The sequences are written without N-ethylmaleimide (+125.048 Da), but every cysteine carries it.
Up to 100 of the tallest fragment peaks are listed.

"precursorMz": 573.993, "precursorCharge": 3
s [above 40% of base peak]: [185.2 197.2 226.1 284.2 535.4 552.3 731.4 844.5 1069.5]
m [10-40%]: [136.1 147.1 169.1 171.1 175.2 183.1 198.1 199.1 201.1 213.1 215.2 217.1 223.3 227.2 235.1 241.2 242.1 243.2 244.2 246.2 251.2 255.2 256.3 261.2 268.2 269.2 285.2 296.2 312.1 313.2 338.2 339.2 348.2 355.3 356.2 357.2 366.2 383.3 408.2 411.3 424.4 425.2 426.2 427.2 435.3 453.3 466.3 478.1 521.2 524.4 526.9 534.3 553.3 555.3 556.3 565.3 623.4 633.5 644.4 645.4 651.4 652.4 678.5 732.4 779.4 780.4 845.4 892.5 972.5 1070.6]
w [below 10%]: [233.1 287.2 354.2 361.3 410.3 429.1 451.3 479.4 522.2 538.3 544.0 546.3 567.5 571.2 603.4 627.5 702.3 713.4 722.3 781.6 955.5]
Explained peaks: 731.4 = y7+; 844.5 = y8+; 535.4 = y10++; 552.3 = b5+; 1069.5 = y10+; 356.2 = b3+; 845.4 = y8+ M+1; 241.2 = a2+; 732.4 = y7+ M+1; 651.4 = b6+; 644.4 = y6+; 453.3 = b4+; 269.2 = b2+; 553.3 = b5+ M+1; 556.3 = y5-NH3+; 348.2 = y3+; 147.1 = y1+; 972.5 = y9+; 1070.6 = y10+ M+1; 555.3 = y5-H2O+; 261.2 = y2+; 534.3 = b5-H2O+; 357.2 = b3+ M+1; 524.4 = a5+; 251.2 = b2-H2O+; 645.4 = y6+ M+1; 652.4 = b6+ M+1; 713.4 = y7-H2O+
Match: [+42.0106]-LLSPVVPQISAPQSNK (0.80)
Neutral mass: 1718.957 Da

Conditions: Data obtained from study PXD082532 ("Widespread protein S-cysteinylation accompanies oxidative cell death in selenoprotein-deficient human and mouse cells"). The study covers Homo sapiens and Mus musculus. Sample details: extract: in-gel tryptic digest. The protease here was trypsin. The instrument was Orbitrap Fusion Lumos, and the fragmentation method was HCD. The fragment scans are low resolution (about ±0.5 m/z).